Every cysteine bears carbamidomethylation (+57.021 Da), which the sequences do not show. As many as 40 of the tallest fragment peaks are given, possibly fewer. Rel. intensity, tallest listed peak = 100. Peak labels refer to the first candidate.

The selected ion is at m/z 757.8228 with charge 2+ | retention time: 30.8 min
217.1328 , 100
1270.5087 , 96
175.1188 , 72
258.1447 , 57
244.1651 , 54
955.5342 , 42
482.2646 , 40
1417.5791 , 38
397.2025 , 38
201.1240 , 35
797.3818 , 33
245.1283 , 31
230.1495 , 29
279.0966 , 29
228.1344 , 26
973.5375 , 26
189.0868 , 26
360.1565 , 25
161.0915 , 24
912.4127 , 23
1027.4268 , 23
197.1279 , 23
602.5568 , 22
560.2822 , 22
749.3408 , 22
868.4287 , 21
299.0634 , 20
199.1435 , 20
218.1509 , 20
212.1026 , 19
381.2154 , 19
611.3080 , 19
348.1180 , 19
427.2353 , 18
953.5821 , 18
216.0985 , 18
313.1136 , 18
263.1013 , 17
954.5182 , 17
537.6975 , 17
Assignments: y2-NH3 = 201.1240; a2 = 217.1328; y2 = 218.1509; b2 = 245.1283; FD internal = 263.1013; b3 = 360.1565; y3 = 381.2154; y4 = 482.2646; y5 = 611.3080; y6 = 797.3818; y7 = 912.4127; y8 = 1027.4268; y10 = 1270.5087; y11 = 1417.5791
Candidate sequences:
1. PFDQDDWETYAK (confidence 0.99)
Formula: C69H91N15O24
Error: -3.4 ppm
Explained intensity: 42%
Bonds covered: 10 of 11
Termini: one end was not made by the enzyme
Order not fixed by the main ion series: A11-K12

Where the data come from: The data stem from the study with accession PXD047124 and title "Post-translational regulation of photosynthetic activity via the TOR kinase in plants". Taxon: Nicotiana benthamiana. Experimental condition: material: leaf; treatment: biotin labelling; time: 30 min; extract: streptavidin enrichment of biotinylated proteins. Proteins were subjected to digestion with trypsin. The instrument in this experiment was Q Exactive; ions were fragmented by HCD.